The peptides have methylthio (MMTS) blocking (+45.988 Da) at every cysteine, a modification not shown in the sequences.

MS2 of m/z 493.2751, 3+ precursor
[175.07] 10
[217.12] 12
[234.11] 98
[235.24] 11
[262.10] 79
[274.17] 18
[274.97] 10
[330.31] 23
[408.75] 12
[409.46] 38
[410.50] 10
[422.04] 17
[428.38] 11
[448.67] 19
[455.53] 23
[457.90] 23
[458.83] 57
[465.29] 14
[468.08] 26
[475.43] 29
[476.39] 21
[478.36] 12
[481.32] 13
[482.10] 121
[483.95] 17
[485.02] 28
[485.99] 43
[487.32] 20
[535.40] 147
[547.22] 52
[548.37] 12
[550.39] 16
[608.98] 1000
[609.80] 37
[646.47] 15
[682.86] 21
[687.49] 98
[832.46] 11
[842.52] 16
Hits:
1) NFFVKPVVWWR (high)
Modifications: none
Elemental formula: C76H104N18O13
Bonds covered: 5 of 10
From protein: NADH dehydrogenase [ubiquinone] 1 beta subcomplex subunit 10 (BEMITA_LOCUS7303, A0A9P0ABR3)
Position in protein: 20-30
Observed mass: 1476.803 Da
Residues whose order the peaks leave open: K5-V8, W9-R11
Assigned peaks: y3 +WWR at 547.22, y7++ at 485.99, y8++ +V at 535.40, y9++ +F at 608.98, y10+++ +F at 455.53, b2 +NF at 262.10, a2 at 234.11, precursor-H2O+++ at 487.32, y3 M+1 at 548.37

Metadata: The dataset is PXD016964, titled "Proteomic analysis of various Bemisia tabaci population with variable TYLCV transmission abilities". The sample comes from Bemisia tabaci. Experimental condition: material: whole adult insects; medium: cotton seedlings. The sample was digested using trypsin. Recorded on LTQ Orbitrap Velos. MS2 resolution: low (0.5 m/z tolerance).